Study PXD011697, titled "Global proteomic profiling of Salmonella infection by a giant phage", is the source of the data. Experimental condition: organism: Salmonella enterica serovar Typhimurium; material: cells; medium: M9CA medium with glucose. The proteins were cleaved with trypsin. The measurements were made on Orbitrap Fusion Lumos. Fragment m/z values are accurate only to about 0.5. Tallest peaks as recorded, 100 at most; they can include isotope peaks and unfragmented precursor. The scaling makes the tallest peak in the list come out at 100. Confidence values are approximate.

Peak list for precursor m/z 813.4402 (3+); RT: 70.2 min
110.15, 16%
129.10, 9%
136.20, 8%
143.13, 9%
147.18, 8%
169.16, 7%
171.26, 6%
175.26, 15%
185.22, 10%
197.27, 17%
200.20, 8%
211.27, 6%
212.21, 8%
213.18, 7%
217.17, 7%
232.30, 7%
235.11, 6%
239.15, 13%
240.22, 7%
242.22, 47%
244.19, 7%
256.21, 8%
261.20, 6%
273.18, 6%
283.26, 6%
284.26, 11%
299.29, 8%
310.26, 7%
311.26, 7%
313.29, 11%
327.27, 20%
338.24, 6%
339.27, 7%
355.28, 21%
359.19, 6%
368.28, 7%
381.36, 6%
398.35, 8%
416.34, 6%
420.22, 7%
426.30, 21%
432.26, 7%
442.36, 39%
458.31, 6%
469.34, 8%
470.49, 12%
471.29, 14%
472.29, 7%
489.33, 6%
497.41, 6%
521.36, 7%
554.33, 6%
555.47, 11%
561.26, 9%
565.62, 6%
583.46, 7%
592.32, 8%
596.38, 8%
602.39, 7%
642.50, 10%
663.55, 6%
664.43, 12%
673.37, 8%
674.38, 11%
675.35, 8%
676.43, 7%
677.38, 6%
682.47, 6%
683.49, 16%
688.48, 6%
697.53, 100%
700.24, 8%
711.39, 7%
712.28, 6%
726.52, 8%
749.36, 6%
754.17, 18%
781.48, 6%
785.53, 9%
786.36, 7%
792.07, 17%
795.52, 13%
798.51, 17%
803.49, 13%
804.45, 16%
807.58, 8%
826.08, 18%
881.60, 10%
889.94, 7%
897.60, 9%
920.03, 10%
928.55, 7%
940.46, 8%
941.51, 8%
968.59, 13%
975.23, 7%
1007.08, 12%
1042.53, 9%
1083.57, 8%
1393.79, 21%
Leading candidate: AAVLASM[Oxidation]QGSIPGGVDAVDKIPVAR (50%) / AAVLASM[Oxidation]QGSLPGGVDAVDKIPVAR (50%)
Leucine and isoleucine cannot be told apart here.
Neutral mass: 2437.299 Da
Peak labels, taking the likeliest candidate:
143.13 b2
175.26 y1
242.22 b3
327.27 y3-H2O or a4
355.28 b4
398.35 a5
426.30 b5
442.36 y4
555.47 y5
683.49 y6
697.53 y14++
754.17 y15++
781.48 y7-NH3
798.51 y7
807.58 precursor-H2O+++
826.08 y17++
889.94 y18++
897.60 y8
968.59 y9
1007.08 y20++
1042.53 y21++
1083.57 y10
1393.79 y14